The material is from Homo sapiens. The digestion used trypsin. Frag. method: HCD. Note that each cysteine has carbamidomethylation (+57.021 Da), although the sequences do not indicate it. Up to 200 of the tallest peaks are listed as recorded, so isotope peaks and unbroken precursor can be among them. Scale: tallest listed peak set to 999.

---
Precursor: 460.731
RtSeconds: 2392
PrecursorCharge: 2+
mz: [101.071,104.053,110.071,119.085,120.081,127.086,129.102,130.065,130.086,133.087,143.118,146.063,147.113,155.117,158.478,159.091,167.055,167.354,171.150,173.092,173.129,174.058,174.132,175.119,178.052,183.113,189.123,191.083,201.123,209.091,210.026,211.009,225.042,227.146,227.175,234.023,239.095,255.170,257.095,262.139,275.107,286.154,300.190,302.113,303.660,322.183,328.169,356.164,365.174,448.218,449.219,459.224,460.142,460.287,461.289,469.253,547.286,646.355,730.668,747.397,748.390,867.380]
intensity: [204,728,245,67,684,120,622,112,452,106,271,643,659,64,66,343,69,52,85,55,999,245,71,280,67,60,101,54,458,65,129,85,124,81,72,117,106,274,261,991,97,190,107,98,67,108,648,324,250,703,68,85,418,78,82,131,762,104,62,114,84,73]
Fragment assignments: int(TV-28) at 173.129; y2 at 262.139; y4 at 547.286; imm M at 104.053; y3 at 448.218; y1 at 147.113; a1 at 146.063; y1-18 at 129.102; int(TV) at 201.123; y1-17 at 130.086; imm W at 159.091; b3-18 at 356.164; b2-18 at 257.095; b1 at 174.058; int(VW) at 286.154; y6 at 747.397; int(TVV) at 300.190; y5 at 646.355; int(WD) at 302.113; b2 at 275.107; int(TV-28) 13C at 174.132; y3 13C at 449.219; int(TV-18) at 183.113
Suggested sequence: [+42.0106]-MTVVWDK (confident)
Modifications: acetylation on the N-terminus; Elemental formula: C42H65N9O12S; Calculated mass: 919.4473 Da; Species: Homo sapiens; Stretches of unproven order: none